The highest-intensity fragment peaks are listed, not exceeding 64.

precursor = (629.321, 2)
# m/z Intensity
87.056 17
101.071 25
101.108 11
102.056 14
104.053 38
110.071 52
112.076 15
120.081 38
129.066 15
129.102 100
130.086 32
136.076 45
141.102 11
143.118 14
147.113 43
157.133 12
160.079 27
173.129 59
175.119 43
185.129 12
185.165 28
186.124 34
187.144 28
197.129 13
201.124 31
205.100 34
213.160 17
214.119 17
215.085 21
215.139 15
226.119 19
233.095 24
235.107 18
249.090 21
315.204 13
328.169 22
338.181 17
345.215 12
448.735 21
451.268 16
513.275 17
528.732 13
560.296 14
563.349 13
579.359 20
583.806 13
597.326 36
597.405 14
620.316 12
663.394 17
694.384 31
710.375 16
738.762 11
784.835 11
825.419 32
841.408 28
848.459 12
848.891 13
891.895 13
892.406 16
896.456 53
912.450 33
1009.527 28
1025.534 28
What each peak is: y1 +R at 175.119, y2 +Y at 338.181, y3 +I at 451.268, y4 +K at 579.359, y5 +D at 694.384, y6 +M(+15.99) at 841.408, y7 +A at 912.450, y8 +L at 1025.534, y8 2+ at 513.275, b2 +MT at 233.095, y7-CH4SO at 848.459, b2-H2O at 215.085, b3-H2O at 328.169, a2 at 205.100, p-H2O 2+ at 620.316, immonium K at 101.108, immonium M at 104.053, immonium Y at 136.076
Top hit: MTLAM(+15.99)DKIYR
Confidence: near certain
PTMs: oxidation on M5
Molecular formula: C54H92N14O16S2
Intensity explained: 29%
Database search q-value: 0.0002
Source protein: Glycolate oxidase, subunit GlcD (ANACAC_01353, B0MCR1)
Species: Anaerostipes caccae
Residues the ladder does not order: M1-T2

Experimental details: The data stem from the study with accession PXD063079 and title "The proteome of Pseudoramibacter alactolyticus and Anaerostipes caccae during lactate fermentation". Species in the dataset: Anaerostipes caccae and Pseudoramibacter alactolyticus. Recorded for this sample: material: cells; time: mid-exponential phase. Protease for the digest: trypsin. Which instrument and fragmentation? Q Exactive and HCD.